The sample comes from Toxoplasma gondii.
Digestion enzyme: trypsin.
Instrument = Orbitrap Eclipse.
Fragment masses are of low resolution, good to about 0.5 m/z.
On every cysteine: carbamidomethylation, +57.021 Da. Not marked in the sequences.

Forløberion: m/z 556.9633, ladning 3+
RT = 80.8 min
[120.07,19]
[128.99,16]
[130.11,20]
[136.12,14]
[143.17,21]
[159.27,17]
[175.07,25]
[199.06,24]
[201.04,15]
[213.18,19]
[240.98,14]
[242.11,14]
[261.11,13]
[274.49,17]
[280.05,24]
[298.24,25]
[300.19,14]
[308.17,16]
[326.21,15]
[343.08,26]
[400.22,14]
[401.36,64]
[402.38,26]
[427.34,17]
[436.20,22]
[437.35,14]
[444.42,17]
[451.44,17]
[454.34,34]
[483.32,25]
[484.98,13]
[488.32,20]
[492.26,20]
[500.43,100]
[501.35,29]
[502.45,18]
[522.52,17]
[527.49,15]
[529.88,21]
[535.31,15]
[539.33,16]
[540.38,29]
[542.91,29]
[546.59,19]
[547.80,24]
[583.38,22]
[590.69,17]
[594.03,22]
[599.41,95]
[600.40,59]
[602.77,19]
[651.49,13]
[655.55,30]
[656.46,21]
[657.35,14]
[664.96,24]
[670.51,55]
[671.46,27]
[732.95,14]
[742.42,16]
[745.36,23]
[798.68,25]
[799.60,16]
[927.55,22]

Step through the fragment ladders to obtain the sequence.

With a charge of 3+, the precursor at m/z 556.9633 amounts to 1667.868 Da as a neutral molecule.

y series | from C-terminus | start H2O + H+ (19.018):
y1 175.07: +156.05 = R
y3 401.36: +226.29 = a gap that could be E + P, or L/I + L/I
y4 500.43: +99.07 = V
y5 599.41: +98.98 = V
y6 670.51: +71.10 = A
y7 798.68: +128.17 = K/Q
Remaining mass between the last y ion and MH+: 870.20 = a gap, not read here

Take a proton (1.007) as the start and read the b series from the N-terminus:
b2 213.18: +212.17 = a gap that could be D + P, or L/I + V
b3 326.21: +113.03 = L/I
b4 454.34: +128.13 = K/Q
b5 583.38: +129.04 = E

From b 583.38, y 798.68 and the neutral mass: 287.82 = a gap that could be C(+57.02) + K/Q

The steps fix <212.17>L(K/Q)E<287.82>(K/Q)AVV<226.29>R, where a mass stands for residues that they leave open. L = Leu or Ile.

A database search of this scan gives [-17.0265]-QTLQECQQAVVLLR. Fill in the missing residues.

Gap 212.17 -> [-17.0265]-QT (212.080)
Gap 287.82 -> C[+57.0215]Q (288.089)
Gap 226.29 -> LL (226.168)
Calculated mass 1667.866 Da; observed 1667.868 Da.

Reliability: near certain, 99%
Annotated peaks: 175.07 [y1], 213.18 [b2], 298.24 [a3], 326.21 [b3], 401.36 [y3], 436.20 [b7++ or b4-H2O], 454.34 [b4], 500.43 [y4], 501.35 [y4 M+1], 583.38 [b5], 599.41 [y5], 670.51 [y6], 671.46 [y6 M+1], 798.68 [y7], 799.60 [y7 M+1]